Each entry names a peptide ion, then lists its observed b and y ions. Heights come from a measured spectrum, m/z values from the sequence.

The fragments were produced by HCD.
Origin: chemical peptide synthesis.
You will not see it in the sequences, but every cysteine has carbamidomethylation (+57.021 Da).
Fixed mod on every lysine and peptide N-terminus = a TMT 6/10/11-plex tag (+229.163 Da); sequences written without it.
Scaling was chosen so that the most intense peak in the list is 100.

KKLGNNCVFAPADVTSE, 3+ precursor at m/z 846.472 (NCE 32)
148.0604:14 [y1],235.0925:30 [y2],336.1401:9 [y3],472.8466:2 [b2^2+],529.3887:3 [b3^2+],557.8994:2 [b4^2+],587.4281:2 [b1],614.9208:3 [b5^2+],
671.9423:7 [b6^2+],718.3254:7 [y7],751.9576:29 [b7^2+],789.3625:2 [y8],801.4919:51 [b8^2+],875.0261:78 [b9^2+],910.5446:100 [b10^2+],944.6860:1 [b2],
959.0710:1 [b11^2+],994.5895:7 [b12^2+],1052.1030:54 [b13^2+],1101.6372:7 [b14^2+],1152.1611:3 [b15^2+]

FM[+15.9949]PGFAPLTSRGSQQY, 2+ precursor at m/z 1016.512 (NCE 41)
182.0812:5 [y1],310.1397:3 [y2],377.2386:100 [b1],438.1983:1 [y3],524.2740:13 [b2],582.2518:1 [y5],678.3483:3 [b4],738.3529:5 [y6],
825.3849:10 [y7],896.4538:4 [b6],926.4326:3 [y8],1039.5167:1 [y9],1136.5695:13 [y10],1207.6066:6 [y11],1354.6750:2 [y12],1411.6964:2 [y13],
1508.7493:5 [y14]

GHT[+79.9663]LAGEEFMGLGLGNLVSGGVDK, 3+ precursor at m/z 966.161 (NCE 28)
376.2757:31 [y1],491.3027:18 [y2],552.7499:22 [b8^2+],590.3711:7 [y3],626.2841:36 [b9^2+],647.3926:13 [y4],672.8879:5 [y12^2+],691.8043:10 [b10^2+],
704.4140:40 [y5],720.3150:54 [b11^2+],776.8571:14 [b12^2+],789.3857:9 [b5],791.4460:100 [y6],805.3678:49 [b13^2+],861.9099:7 [b14^2+],890.5145:57 [y7],
947.4420:29 [b16^2+],1003.5985:12 [y8],1003.9841:39 [b17^2+],1053.5183:8 [b18^2+],1104.4924:8 [b8],1117.6415:10 [y9],1174.6630:30 [y10],1344.7684:15 [y12],
1382.6013:10 [b10],1514.8740:5 [y14],1552.7068:9 [b12]

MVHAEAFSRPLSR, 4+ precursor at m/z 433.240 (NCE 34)
175.1190:25 [y1],236.6475:5 [y4^2+],262.1510:5 [y2],299.1726:46 [b3^2+],334.6912:10 [b4^2+],358.2141:4 [y6^2+],361.2107:41 [b1],375.2350:3 [y3],
399.2125:13 [b5^2+],424.2266:11 [y11^3+],431.7483:12 [y7^2+],434.7310:13 [b6^2+],460.2791:100 [b2],467.2669:46 [y8^2+],472.2878:31 [y4],531.7881:54 [y9^2+],
567.3067:88 [y10^2+],597.3380:11 [b3],635.8362:10 [y11^2+],685.3704:4 [y12^2+]

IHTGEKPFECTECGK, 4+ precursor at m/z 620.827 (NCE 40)
217.1522:1 [y2^2+],240.6602:12 [b2^2+],291.1841:8 [b3^2+],297.1676:9 [y3^2+],319.6948:8 [b4^2+],343.2543:34 [b1],375.5658:37 [b6^3+],376.2757:32 [y1],
384.2161:16 [b5^2+],407.9167:11 [b7^3+],433.2972:94 [y2],456.9395:8 [b8^3+],480.3132:28 [b2],499.9537:13 [b9^3+],553.2972:2 [b10^3+],562.8450:100 [b6^2+],
581.3608:5 [b3],593.3278:97 [y3],611.3714:4 [b7^2+],638.3823:4 [b4],684.9056:13 [b8^2+],722.3704:29 [y4],749.4269:28 [b9^2+],767.4249:17 [b5],
823.4181:11 [y5],829.4423:6 [b10^2+],879.9661:2 [b11^2+],944.4874:2 [b12^2+],983.4488:4 [y6],1112.4913:1 [y7],1124.6829:1 [b6]

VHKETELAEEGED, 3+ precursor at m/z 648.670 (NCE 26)
134.0448:20 [y1],263.0874:16 [y2],320.1089:18 [y3],329.2386:5 [b1],412.2813:3 [b3^2+],449.1514:13 [y4],476.8026:8 [b4^2+],527.3265:10 [b5^2+],
578.1940:7 [y5],591.8478:53 [b6^2+],648.3898:74 [b7^2+],683.9084:87 [b8^2+],748.4297:100 [b9^2+],812.9510:71 [b10^2+],841.4617:55 [b11^2+],905.9830:11 [b12^2+]

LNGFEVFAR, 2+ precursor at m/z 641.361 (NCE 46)
175.1190:100 [y1],246.1561:14 [y2],343.2543:31 [b1],393.2245:14 [y3],457.2972:21 [b2],492.2929:32 [y4],514.3187:52 [b3],621.3355:5 [y5],
661.3871:50 [b4],768.4039:4 [y6],790.4297:97 [b5],825.4254:15 [y7],889.4981:14 [b6],939.4683:12 [y8],1036.5665:1 [b7]

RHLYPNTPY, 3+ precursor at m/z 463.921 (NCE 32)
182.0812:1 [y1],262.1688:2 [b2^2+],279.1339:45 [y2],318.7108:5 [b3^2+],380.1816:2 [y3],400.2425:35 [b4^2+],448.7688:10 [b5^2+],505.7903:100 [b6^2+],
523.3303:1 [b2],556.3141:25 [b7^2+],636.4143:3 [b3],799.4776:9 [b4],1010.5733:3 [b6]

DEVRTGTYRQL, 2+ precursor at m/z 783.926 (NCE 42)
132.1019:8 [y1],260.1605:14 [y2],345.1971:100 [b1],416.2616:12 [y3],474.2397:85 [b2],547.3093:63 [y9^2+],573.3082:32 [b3],576.2983:11 [b8^2+],
579.3250:18 [y4],611.8306:99 [y10^2+],654.3489:78 [b9^2+],680.3726:11 [y5],718.3782:66 [b10^2+],729.4092:10 [b4],737.3940:26 [y6],838.4418:45 [y7],
1151.5895:11 [b8],1222.6538:5 [y10]

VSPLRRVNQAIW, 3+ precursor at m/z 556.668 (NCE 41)
205.0972:85 [y1],318.1812:19 [y2],329.2386:33 [b1],391.7579:12 [b5^2+],416.2707:44 [b2],469.8085:13 [b6^2+],519.3427:8 [b7^2+],576.3641:100 [b8^2+],
626.4075:58 [b4],640.3934:94 [b9^2+],670.3833:6 [y11^2+],675.9120:50 [b10^2+],732.4540:6 [b11^2+],886.4894:4 [y7]

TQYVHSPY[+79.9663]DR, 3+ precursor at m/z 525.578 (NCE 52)
175.1190:45 [y1],290.1459:6 [y2],315.6178:4 [y4^2+],331.2179:48 [b1],459.2765:100 [b2],533.1755:6 [y3],622.3398:37 [b3],630.2283:19 [y4],
717.2604:11 [y5],721.4082:5 [b4],854.3193:1 [y6]

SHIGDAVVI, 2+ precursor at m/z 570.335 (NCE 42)
132.1019:2 [y1],231.1703:4 [y2],312.6870:7 [b4^2+],317.2022:3 [b1],370.2004:100 [b5^2+],405.7190:28 [b6^2+],454.2611:30 [b2],455.2532:5 [b7^2+],
567.3452:4 [b3],624.3667:2 [b4],739.3936:15 [b5],810.4307:10 [b6],909.4991:2 [b7]

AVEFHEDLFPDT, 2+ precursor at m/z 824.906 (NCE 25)
235.0925:2 [y2],332.1452:56 [y3],471.7478:7 [b6^2+],479.2137:13 [y4],529.2612:54 [b7^2+],585.8033:100 [b8^2+],659.3375:68 [b9^2+],676.3867:4 [b4],
707.8638:4 [b10^2+],765.3773:15 [b11^2+],813.4457:5 [b5],942.4882:5 [b6],1057.5151:8 [b7],1170.5992:15 [b8],1317.6677:36 [b9]

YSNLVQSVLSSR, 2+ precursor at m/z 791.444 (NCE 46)
175.1190:52 [y1],262.1510:13 [y2],349.1830:13 [y3],393.2336:34 [b1],462.2671:14 [y4],480.2656:26 [b2],561.3355:8 [y5],594.3085:100 [b3],
648.3675:11 [y6],707.3926:90 [b4],776.4261:9 [y7],806.4610:40 [b5],875.4945:8 [y8],934.5195:14 [b6],988.5786:4 [y9],1021.5516:7 [b7],
1102.6215:5 [y10],1189.6536:7 [y11],1407.7681:3 [b11]